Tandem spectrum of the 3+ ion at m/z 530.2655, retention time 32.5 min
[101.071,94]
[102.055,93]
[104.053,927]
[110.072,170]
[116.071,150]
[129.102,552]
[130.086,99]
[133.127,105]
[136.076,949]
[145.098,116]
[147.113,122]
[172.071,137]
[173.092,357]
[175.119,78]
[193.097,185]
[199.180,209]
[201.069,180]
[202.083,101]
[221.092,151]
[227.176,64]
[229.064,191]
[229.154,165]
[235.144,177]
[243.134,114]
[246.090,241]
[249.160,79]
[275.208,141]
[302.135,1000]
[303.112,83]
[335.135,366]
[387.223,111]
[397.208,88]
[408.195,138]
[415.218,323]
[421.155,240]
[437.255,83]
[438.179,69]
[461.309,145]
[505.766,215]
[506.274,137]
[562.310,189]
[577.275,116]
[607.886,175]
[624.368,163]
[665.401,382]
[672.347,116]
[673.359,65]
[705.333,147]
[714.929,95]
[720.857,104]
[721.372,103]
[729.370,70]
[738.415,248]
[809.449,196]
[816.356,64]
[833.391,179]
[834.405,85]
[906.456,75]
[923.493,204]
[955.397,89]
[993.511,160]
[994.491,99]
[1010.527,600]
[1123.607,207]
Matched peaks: 147.113 y1 | 275.208 y2 | 461.309 y4 | 624.368 y5 | 738.415 y6 | 809.449 y7 | 923.493 y8 | 1010.527 y9 | 505.766 y9(2+) | 1123.607 y10 | 562.310 y10(2+) | 672.347 y12(2+) | 729.370 y13(2+) | 246.090 b2 | 303.112 b3 | 129.102 y1-H2O | 130.086 y1-NH3 | 906.456 y8-NH3 | 993.511 y9-NH3 | 720.857 y13-NH3(2+) | 229.064 b2-NH3 | 172.071 internal NG | 193.097 internal GY-CO | 202.083 internal SN | 221.092 internal GY | 335.135 internal NGY | 104.053 imm M | 136.076 imm Y
Possible sequences:
  MNGYISNANYSVKK (0.99)
PTMs: none; Formula: C69H109N19O22S; Explained intensity: 54%; Cleavages seen: 12 of 13; Taxon: Homo sapiens; Observed mass: 1587.775 Da; Residues whose order the peaks leave open: S11-V12

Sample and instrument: The biological source of the sample is Homo sapiens. Conditions of this sample: extract: whole proteome; method: triplex SILAC (light/medium/heavy), basic reversed-phase fractionation, Q Exactive; silac mix: light DMSO, medium lenalidomide 1 uM, heavy lenalidomide 10 uM; fraction: 04. Digestion of the proteins employed trypsin. The experiment used HCD for fragmentation.